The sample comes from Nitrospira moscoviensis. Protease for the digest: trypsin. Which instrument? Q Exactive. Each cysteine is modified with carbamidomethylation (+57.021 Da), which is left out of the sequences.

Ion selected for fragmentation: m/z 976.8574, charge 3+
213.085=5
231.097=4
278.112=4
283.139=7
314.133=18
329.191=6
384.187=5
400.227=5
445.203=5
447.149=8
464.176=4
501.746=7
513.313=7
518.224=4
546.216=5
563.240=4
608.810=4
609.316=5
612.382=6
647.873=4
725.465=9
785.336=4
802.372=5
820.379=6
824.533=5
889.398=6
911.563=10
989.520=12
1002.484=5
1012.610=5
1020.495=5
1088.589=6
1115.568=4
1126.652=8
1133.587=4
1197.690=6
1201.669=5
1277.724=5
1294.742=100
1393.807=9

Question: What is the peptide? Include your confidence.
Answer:
#1 QGYDVGTVSLLTETAVPANTSVLVLAGPR, probability 0.99

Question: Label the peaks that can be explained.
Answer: {"int TE-H2O": 213.085, "int TE": 231.097, "int PAN": 283.139, "y3": 329.191, "int PANT": 384.187, "y4": 400.227, "b4-NH3": 447.149, "b4": 464.176, "y5": 513.313, "b5-NH3": 546.216, "b5": 563.240, "y6": 612.382, "y13 2+": 647.873, "y7": 725.465, "b8-H2O": 802.372, "b8": 820.379, "y8": 824.533, "b9-H2O": 889.398, "y9": 911.563, "b10-H2O": 1002.484, "y10": 1012.610, "b10": 1020.495, "b11-H2O": 1115.568, "y11": 1126.652, "b11": 1133.587, "y12": 1197.690, "y13-NH3": 1277.724, "y13": 1294.742, "y14": 1393.807}